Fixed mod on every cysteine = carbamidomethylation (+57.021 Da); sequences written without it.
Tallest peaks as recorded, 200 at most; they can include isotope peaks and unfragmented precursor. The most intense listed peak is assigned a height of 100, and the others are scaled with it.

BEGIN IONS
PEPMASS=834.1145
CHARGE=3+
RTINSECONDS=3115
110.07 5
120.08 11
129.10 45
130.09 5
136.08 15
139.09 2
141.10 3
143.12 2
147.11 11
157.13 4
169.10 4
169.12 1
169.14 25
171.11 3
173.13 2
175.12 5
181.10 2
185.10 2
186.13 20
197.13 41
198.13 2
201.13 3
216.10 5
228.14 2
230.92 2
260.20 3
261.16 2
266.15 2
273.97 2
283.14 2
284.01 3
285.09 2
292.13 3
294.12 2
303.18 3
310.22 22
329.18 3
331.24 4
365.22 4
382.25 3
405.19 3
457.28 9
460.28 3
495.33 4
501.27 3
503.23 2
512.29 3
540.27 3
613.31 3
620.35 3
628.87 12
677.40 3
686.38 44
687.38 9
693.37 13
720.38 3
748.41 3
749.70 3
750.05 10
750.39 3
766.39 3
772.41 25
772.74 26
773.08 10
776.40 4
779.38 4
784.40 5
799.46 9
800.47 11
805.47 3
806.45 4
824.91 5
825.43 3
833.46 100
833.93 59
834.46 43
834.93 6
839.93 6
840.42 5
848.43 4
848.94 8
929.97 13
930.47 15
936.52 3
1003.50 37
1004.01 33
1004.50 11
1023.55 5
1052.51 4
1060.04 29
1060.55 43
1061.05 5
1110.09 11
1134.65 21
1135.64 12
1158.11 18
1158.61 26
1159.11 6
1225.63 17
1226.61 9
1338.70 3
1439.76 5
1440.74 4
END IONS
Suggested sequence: GKPVIFYQQTLSDSHLPEEALK, 99%
Molecular formula: C114H178N28O35
Calculated monoisotopic mass: 2499.3009 Da
Error: +8.3 ppm
Matched intensity: 62%
Backbone bonds with an ion: 17 of 21
Organism: Homo sapiens
Annotation:
ion	m/z
y1-H2O	129.10
y6	686.38
y18++ M+1	1060.55
int. PV	197.13
y17++	1003.50
y17++ M+1	1004.01
y18++	1060.04
y20+++ M+1	772.74
y20++ M+1	1158.61
int. PV-CO	169.14
y20+++	772.41
int. PVI	310.22
b2	186.13
y20++	1158.11
y11	1225.63
immonium Y	136.08
y16++ M+1	930.47
y16++	929.97
immonium F	120.08
y1	147.11
y17++ M+2	1004.50
y20+++ M+2	773.08
y6 M+1	687.38
int. PVIF	457.28
y7	799.46
y20++ M+2	1159.11
y15-NH3++	839.93
y18++ M+2	1061.05
y1-NH3	130.09
immonium H	110.07
y15-NH3++ M+1	840.42
y9	1023.55
y14++	784.40
y13	1439.76
b2-NH3	169.10
b5	495.33
b4-NH3	365.22
y3	331.24
y8	936.52
y2	260.20
y12	1338.70
int. PVIFY	620.35
y13++	720.38
b7	805.47
y4	460.28
b4	382.25
int. PEEAL	540.27
y9++	512.29
y11++	613.31
int. PVIFYQ	748.41
int. YQ	292.13
int. LS	201.13
int. PV M+1	198.13
b3-NH3	266.15
int. IF	261.16
int. LS-CO	173.13

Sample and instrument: Species: Homo sapiens. The digest was prepared with trypsin. Fragmentation: HCD.